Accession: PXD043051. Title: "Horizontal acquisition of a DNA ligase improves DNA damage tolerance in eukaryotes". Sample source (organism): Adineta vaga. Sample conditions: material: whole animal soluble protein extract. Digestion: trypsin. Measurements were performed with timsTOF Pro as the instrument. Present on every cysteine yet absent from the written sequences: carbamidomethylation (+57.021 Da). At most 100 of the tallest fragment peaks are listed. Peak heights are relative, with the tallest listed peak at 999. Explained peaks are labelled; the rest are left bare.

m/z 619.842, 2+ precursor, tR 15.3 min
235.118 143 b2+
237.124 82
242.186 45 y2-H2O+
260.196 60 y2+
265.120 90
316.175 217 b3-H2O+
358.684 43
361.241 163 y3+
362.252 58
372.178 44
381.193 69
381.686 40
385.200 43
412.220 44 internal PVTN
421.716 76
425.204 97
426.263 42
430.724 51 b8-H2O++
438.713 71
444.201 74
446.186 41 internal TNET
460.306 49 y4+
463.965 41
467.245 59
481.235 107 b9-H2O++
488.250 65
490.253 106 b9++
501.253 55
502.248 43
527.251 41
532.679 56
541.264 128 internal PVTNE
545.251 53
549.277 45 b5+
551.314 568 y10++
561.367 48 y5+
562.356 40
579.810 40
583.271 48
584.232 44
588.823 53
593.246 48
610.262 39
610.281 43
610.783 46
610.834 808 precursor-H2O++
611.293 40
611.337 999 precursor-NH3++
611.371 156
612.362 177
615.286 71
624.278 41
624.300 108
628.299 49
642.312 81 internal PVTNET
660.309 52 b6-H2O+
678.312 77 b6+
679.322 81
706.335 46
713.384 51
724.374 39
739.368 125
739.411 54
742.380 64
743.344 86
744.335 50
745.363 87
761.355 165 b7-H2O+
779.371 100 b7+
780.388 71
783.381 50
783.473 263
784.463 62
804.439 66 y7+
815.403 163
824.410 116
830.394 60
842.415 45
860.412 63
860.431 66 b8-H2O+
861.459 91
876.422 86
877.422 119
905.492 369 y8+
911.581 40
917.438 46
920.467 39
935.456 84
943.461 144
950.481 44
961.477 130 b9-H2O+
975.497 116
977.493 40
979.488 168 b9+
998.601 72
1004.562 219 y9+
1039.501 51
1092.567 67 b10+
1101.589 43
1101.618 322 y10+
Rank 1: HPVTNETVTIK
Confidence: 99%
Molecular formula: C54H91N15O18
Monoisotopic mass: 1237.6667 Da
Order not shown by the fragments: none